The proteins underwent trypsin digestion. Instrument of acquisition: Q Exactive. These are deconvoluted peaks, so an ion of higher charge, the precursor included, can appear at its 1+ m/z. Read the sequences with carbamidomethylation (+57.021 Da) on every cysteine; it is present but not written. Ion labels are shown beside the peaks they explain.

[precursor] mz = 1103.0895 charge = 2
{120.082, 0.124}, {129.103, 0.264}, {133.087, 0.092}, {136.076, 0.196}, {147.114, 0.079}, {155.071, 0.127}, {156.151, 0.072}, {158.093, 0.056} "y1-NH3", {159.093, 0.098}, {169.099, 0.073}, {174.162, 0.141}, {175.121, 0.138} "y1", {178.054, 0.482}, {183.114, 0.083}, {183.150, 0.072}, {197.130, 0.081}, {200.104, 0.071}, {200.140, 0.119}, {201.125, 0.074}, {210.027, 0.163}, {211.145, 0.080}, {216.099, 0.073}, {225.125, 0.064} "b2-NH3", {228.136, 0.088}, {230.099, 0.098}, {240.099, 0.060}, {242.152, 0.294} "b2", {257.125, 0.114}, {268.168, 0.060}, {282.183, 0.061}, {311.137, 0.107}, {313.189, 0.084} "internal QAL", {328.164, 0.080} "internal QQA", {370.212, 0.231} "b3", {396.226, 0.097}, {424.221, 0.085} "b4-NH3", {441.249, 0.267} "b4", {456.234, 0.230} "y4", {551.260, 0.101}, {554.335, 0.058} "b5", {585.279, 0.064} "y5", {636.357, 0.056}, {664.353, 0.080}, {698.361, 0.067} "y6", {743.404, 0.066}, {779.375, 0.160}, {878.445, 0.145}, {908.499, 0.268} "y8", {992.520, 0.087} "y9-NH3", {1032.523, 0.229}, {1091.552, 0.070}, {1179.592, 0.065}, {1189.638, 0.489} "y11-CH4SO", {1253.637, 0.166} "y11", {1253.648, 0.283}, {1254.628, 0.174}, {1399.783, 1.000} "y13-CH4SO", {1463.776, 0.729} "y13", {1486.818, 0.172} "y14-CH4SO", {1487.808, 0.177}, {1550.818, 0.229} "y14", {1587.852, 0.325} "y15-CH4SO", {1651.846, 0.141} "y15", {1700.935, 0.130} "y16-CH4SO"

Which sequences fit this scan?
IQQALTSPLPM(ox)TPILEGSHR
Confidence: almost certain

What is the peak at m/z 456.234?
m/z 456.234 is identified as y4, representing the last 4 residues (GSHR), charge 1+.

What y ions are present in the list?
y1, y4, y5, y6, y8, y11, y13, y14 and y15.

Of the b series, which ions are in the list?
b2, b3, b4 and b5.